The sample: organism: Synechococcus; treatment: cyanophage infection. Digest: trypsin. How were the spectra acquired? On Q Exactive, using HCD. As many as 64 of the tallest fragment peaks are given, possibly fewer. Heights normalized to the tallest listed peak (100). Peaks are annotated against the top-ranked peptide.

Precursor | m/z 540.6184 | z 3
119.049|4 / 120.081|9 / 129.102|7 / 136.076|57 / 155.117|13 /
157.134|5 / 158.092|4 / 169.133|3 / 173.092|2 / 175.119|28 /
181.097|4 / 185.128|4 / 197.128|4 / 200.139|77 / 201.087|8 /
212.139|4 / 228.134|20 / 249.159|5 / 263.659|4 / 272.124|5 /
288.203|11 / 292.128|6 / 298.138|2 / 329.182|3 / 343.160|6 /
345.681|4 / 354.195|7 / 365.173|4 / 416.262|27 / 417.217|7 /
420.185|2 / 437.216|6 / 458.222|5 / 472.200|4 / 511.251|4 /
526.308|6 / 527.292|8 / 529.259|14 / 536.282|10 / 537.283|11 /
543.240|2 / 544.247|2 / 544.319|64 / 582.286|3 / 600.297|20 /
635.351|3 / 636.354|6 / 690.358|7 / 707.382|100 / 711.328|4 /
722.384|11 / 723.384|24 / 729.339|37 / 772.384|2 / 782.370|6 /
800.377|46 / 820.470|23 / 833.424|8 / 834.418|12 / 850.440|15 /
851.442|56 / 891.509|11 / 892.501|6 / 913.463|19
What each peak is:
y1 175.119
y2 288.203
y3 416.262
y4 544.319
y5 707.382
y5(2+) 354.195
y6 820.470
y7 891.509
b3 329.182
b4 458.222
b5 529.259
b6 600.297
b7 729.339
b7(2+) 365.173
b8 800.377
b9 913.463
y1-NH3 158.092
y4-H2O 526.308
y4-NH3 527.292
y5-NH3 690.358
y5-NH3(2+) 345.681
y9-H2O(2+) 537.283
b5-H2O 511.251
b6-H2O 582.286
b7-H2O 711.328
b8-H2O 782.370
a8 772.384
int AL-CO 157.134
int EA-CO 173.092
int AL 185.128
int EA 201.087
int AEA 272.124
int YQ 292.128
int AEAA 343.160
int YQQ 420.185
immonium Y 136.076
Candidate: KEAEAAEALYQQIR, near certain
PTMs: none; Calculated monoisotopic mass: 1618.8315 Da; Mass error: +1.2 ppm; Explained intensity: 63%; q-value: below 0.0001